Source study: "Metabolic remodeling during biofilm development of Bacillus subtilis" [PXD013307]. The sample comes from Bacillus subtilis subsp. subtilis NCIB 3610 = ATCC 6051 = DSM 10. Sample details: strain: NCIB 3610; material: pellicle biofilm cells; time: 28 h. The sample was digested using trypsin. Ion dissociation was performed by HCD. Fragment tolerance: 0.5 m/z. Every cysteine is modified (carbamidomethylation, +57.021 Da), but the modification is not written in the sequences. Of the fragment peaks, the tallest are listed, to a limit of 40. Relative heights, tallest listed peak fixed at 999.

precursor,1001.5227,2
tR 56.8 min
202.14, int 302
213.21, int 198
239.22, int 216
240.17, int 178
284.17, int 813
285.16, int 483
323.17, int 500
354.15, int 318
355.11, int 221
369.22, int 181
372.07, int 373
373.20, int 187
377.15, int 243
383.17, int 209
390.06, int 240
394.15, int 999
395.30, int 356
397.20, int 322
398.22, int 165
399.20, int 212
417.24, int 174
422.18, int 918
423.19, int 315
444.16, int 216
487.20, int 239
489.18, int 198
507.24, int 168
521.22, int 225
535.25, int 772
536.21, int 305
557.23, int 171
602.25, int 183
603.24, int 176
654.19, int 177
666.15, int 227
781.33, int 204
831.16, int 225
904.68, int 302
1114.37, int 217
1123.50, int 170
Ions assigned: b3+ +[Gln->pyro-Glu]-QPN 323.17 | b4+ +V 422.18 | b5+ +I 535.25 | a4+ 394.15 | a5+ 507.24 | b4+ iso1 423.19 | b5+ iso1 536.21
Candidates:
- [Gln->pyro-Glu]-QPNVIMLTAFGQEDVTKK (90%)
Calculated monoisotopic mass: 2001.0241 Da
Share of listed intensity explained: 32%
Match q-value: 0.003
Protein match: Stage 0 sporulation protein A (spo0A, P06534)
Taxon: Bacillus subtilis
Order not shown by the fragments: Q1-N3, M6-K18